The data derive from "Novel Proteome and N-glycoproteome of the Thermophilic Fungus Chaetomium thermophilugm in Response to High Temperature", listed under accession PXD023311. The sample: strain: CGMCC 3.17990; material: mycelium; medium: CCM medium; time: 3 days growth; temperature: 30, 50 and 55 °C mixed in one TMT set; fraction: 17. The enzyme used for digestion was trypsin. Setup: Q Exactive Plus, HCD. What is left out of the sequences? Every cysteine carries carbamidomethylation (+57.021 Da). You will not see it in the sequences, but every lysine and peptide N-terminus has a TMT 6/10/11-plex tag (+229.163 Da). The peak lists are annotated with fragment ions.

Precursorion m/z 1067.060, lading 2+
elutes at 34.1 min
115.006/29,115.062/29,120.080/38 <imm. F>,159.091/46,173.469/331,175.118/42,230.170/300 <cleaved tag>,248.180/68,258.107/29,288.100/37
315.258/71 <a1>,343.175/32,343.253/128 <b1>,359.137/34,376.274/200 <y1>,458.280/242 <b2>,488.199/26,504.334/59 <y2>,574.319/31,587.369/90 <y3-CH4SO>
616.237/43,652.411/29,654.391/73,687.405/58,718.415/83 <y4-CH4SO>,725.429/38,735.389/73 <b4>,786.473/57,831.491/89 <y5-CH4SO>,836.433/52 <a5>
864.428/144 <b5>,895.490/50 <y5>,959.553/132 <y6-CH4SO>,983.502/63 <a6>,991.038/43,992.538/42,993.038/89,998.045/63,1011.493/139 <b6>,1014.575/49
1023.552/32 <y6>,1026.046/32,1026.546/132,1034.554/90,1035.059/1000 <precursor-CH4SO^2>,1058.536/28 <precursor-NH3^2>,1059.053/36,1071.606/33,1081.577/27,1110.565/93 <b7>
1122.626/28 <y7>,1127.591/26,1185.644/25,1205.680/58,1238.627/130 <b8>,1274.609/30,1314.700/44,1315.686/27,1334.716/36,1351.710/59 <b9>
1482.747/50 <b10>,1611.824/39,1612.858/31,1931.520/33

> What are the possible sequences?
IDYNEFVQLMM(ox)QK (fairly high, 95%); alternatively IDYNEFVQLM(ox)MQK (very low, 5%)

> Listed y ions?
y1, y2, y5, y6 and y7.